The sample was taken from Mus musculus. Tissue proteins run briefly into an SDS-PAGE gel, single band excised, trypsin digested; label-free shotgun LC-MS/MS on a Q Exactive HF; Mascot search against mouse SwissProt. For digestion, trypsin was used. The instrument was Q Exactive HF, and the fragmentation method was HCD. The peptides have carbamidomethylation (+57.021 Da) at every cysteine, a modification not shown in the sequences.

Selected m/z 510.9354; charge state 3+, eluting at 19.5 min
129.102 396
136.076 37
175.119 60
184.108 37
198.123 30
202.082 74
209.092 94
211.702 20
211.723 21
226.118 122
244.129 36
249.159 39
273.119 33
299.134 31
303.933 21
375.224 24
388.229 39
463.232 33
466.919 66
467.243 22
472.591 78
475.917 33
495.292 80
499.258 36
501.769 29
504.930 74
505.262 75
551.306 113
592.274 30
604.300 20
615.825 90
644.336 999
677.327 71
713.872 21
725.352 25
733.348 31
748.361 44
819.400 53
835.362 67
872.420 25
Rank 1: DKGEVIRESENVR (very strong, 99%)
Molecular formula: C62H107N21O24 | Calculated monoisotopic mass: 1529.7798 Da | Error: +3.0 ppm | Protein's organism: Mus musculus | Order not shown by the fragments: I6-R7, S9-E10, N11-V12
Peak labels: 175.12: y1, 388.23: y3, 604.30: y5, 733.35: y6, 501.77: y8++, 551.31: y9++, 615.83: y10++, 644.34: y11++, 472.59: y12+++, 244.13: b2, 499.26: y4-H2O, 872.42: y7-NH3, 226.12: b2-H2O, 504.93: precursor-H2O+++, 505.26: precursor-NH3+++